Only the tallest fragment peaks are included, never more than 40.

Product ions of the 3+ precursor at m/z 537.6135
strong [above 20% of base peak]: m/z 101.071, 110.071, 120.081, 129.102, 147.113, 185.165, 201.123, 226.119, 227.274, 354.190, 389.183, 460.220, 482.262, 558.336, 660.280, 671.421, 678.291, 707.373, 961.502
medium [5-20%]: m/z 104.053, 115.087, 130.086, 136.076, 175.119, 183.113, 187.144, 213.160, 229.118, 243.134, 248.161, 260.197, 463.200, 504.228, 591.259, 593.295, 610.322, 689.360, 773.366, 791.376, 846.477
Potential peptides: {"SPMFQSLLPQYATK": "high, 99%"}
PTMs: none; Molecular formula: C74H115N17O21S; Error: +0.8 ppm; Intensity explained: 68%; Bonds covered: 9 of 13; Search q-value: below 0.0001
Explained peaks: 147.113: y1, 248.161: y2, 482.262: y4, 610.322: y5, 707.373: y6, 354.190: y6 2+, 463.200: b4, 591.259: b5, 678.291: b6, 791.376: b7, 129.102: y1-H2O, 130.086: y1-NH3, 593.295: y5-NH3, 689.360: y6-H2O, 660.280: b6-H2O, 773.366: b7-H2O, 183.113: internal SL-H2O, 201.123: internal SL, 226.119: internal PQ, 389.183: internal PQY, 460.220: internal PQYA, 504.228: internal PMFQ, 101.071: imm. Q, 104.053: imm. M, 120.081: imm. F, 136.076: imm. Y

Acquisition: enzyme=trypsin. Dissociation method: HCD.